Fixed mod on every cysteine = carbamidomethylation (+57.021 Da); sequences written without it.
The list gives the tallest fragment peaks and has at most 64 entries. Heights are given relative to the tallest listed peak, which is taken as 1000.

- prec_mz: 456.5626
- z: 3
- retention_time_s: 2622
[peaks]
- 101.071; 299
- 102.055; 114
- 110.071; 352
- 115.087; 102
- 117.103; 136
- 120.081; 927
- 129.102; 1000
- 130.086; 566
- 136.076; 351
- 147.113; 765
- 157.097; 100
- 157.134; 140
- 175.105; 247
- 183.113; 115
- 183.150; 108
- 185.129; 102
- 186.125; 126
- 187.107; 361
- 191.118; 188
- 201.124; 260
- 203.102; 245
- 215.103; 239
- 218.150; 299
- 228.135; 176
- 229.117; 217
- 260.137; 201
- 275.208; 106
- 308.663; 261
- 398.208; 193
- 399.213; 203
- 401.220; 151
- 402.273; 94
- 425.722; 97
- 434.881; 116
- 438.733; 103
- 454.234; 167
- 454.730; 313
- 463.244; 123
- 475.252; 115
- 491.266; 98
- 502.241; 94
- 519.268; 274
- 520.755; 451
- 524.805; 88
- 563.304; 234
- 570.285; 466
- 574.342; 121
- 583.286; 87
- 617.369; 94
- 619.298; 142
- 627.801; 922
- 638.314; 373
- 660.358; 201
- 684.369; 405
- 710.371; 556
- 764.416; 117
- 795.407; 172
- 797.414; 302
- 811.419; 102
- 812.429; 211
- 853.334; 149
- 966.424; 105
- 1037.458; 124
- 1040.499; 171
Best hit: IDVDQHEELAAK
Confidence in the match: highly likely
PTMs: none | Calculated mass: 1366.6729 Da | Mass error: -5.0 ppm | Order taken from the database: L9-A10
Peak assignments: 101.071 = immonium Q; 102.055 = immonium E; 110.071 = immonium H; 129.102 = y1-H2O; 130.086 = y1-NH3; 147.113 = y1; 201.124 = a2; 218.150 = y2; 229.117 = b2; 399.213 = y7^2; 402.273 = y4; 454.234 = y8-H2O^2; 454.730 = y8-NH3^2; 463.244 = y8^2; 520.755 = y9^2; 570.285 = y10^2; 619.298 = y11-NH3^2; 627.801 = y11^2; 660.358 = y6; 797.414 = y7; 966.424 = b8; 1040.499 = y9

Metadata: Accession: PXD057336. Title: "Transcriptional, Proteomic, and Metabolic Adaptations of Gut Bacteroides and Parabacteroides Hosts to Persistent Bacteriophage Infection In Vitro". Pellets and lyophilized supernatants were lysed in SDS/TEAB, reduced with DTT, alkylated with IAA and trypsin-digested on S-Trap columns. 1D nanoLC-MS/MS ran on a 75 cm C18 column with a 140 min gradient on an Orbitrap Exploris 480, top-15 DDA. Cleavage enzyme: trypsin. Peptides were fragmented with HCD and the spectra were recorded on Orbitrap Exploris 480.